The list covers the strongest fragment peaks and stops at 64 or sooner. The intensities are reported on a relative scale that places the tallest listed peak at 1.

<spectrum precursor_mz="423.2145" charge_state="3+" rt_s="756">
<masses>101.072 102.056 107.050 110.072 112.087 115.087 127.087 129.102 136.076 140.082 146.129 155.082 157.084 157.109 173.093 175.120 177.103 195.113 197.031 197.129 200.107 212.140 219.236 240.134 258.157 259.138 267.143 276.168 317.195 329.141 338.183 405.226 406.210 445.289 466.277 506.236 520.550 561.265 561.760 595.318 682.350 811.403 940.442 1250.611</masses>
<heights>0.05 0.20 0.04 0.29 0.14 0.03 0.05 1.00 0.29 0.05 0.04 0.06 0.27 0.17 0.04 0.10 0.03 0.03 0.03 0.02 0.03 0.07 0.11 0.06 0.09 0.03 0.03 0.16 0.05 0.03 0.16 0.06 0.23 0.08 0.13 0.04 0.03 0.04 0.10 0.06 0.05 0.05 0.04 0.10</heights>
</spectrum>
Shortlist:
1) KQAEESEKRY [0.99]
Molecular formula: C53H86N16O20
Calculated monoisotopic mass: 1266.6204 Da
Share of listed intensity explained: 30%
Source protein: Glutamyl-tRNA(Gln) amidotransferase subunit A, mitochondrial (QRSL1, Q9H0R6)
Protein positions: 50-59
Taxon: Homo sapiens
Residues the ladder does not order: K1-Q2, R9-Y10
Peak assignments: 136.076 -> immonium Y; 102.056 -> immonium E; 338.183 -> y2+; 112.087 -> immonium R-NH3; 466.277 -> y3+; 561.760 -> y9-NH3++; 595.318 -> y4+; 240.134 -> b2-NH3+; 682.350 -> y5+; 101.072 -> immonium Q; 811.403 -> y6+; 561.265 -> y9-H2O++; 506.236 -> y8++; 940.442 -> y7+

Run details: This sample is of Homo sapiens origin. No protease digestion was performed before the peptides were measured. The spectra were recorded on orbitrap.